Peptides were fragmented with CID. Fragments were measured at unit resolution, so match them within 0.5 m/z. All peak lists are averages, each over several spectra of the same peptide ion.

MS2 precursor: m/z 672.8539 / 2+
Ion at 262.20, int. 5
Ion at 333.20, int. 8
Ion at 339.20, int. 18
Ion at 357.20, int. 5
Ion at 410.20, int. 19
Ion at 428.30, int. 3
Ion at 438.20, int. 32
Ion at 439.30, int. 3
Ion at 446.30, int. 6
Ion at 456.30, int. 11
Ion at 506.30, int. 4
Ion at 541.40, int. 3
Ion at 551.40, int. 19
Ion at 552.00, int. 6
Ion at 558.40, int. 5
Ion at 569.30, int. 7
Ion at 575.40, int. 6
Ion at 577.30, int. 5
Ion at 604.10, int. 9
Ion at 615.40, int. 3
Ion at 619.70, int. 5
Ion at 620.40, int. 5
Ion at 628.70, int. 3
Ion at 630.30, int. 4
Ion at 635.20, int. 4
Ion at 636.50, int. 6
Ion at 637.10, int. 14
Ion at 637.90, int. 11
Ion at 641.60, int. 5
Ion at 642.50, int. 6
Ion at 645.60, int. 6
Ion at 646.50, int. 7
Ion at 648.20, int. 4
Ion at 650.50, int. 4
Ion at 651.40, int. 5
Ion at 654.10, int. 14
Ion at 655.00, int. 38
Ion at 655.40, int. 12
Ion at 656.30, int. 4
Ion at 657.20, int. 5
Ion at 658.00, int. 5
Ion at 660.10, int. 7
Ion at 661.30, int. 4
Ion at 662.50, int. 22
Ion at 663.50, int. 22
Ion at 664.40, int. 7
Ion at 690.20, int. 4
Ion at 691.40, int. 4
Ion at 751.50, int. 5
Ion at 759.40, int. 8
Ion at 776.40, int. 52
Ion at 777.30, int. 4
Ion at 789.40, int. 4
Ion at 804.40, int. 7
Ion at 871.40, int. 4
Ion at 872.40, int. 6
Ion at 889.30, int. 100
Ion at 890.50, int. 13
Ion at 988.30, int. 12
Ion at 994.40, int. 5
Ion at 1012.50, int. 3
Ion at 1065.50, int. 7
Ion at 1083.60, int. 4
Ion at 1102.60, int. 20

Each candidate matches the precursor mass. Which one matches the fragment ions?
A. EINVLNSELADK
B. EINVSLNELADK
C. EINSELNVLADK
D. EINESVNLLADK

A
Compare the matched b and y ions: 15 for A, 13 for B, 9 for C and 9 for D.

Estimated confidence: 99%
Labelled peaks: {"262.20": "y2", "333.20": "y3", "339.20": "b3-H2O", "357.20": "b3", "438.20": "b4-H2O", "446.30": "y4", "456.30": "b4", "541.40": "a5", "551.40": "b5-H2O", "569.30": "b5", "575.40": "y5", "655.40": "a6", "662.50": "y6", "759.40": "y7-NH3", "776.40": "y7", "777.30": "y7 isotope", "889.30": "y8", "1012.50": "b9", "1065.50": "b10-H2O", "1083.60": "b10", "1102.60": "y10"}